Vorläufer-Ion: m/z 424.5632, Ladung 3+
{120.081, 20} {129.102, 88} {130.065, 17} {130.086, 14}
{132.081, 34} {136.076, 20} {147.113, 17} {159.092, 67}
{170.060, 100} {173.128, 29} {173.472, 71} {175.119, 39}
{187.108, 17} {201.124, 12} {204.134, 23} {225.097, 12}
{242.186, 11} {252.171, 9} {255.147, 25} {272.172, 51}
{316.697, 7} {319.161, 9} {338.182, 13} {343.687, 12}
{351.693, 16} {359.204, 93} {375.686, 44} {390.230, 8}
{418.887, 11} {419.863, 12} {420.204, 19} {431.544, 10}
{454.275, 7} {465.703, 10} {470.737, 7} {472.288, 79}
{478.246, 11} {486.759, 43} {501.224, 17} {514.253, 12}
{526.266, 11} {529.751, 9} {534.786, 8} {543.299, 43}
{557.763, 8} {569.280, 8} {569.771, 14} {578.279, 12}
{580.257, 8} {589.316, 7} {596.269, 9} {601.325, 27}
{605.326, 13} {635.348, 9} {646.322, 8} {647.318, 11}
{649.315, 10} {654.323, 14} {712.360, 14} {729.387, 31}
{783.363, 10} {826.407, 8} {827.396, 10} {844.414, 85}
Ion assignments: 175.119: y1, 272.172: y2, 359.204: y3, 472.288: y4, 601.325: y5, 729.387: y6, 844.414: y7, 486.759: y8^2+, 255.147: y2-NH3, 454.275: y4-H2O, 712.360: y6-NH3, 826.407: y7-H2O, 827.396: y7-NH3, 478.246: y8-NH3^2+, 534.786: y9-NH3^2+, 526.266: b4-NH3, 654.323: b5-NH3, 783.363: b6-NH3, 418.887: p-NH3^3+, 173.128: int LS-CO, 201.124: int LS, 242.186: int LK, 159.092: W immonium
Candidate: WLKDQELSPR [firm, 99%]
Formula: C57H90N16O17 | Theoretical neutral mass: 1270.6670 Da | Bonds covered: 8 of 9 | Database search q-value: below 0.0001 | Neutral mass: 1270.668 Da | Order not fixed by the main ion series: W1-L2

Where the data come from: Species sampled: Sus scrofa. Sample details: material: vocal fold; treatment: native (not decellularized). The peptides come from proteins digested with trypsin. The data come from Orbitrap Fusion.